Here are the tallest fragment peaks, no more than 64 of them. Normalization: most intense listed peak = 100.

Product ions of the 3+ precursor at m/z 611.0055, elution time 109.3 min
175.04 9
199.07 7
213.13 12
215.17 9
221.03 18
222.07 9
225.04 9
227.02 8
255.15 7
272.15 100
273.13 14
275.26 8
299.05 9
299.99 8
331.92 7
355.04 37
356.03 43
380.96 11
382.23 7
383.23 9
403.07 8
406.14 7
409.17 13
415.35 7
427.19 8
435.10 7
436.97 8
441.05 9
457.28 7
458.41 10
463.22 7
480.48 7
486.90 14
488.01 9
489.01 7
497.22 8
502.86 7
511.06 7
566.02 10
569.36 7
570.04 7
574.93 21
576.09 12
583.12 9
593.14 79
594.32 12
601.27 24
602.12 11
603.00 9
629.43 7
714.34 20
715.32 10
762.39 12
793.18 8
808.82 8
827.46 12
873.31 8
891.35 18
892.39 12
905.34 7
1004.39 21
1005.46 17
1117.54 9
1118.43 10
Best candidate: (fo)-FKVPDFELLLLTDPR [85%]
Modified residues: formylation on the N-terminus
Precursor error: +1.1 ppm
Bonds covered: 8 of 14
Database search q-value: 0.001
Protein match: Myozenin-2 (MYOZ2, Q9NPC6)
Protein positions: 204-218
Measured neutral mass: 1829.995 Da
Residues whose order the peaks leave open: F1-V3, P4-F6, L11-D13
Fragment matches:
- y2, 272.15
- y5, 601.27
- b8, 1004.39
- y6, 714.34
- b7, 891.35
- b8+i, 1005.46
- b6, 762.39
- b7+i, 892.39
- y7, 827.46
- y5+i, 602.12
- y6+i, 715.32
- y1, 175.04
- b9, 1117.54
- b7-18, 873.31
- b3, 403.07
- b8^2, 502.86
- y2-17, 255.15

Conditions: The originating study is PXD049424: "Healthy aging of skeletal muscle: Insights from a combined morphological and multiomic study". Material from Homo sapiens was analysed. Sample details: material: skeletal muscle biopsy; clinical group: healthy (no neuromuscular disorder); extract: whole tissue protein lysate, tryptic digest. For digestion, trypsin was used. MS2 spectra: HCD, acquired on Orbitrap Fusion Lumos. The fragment scans are low resolution (about ±0.5 m/z).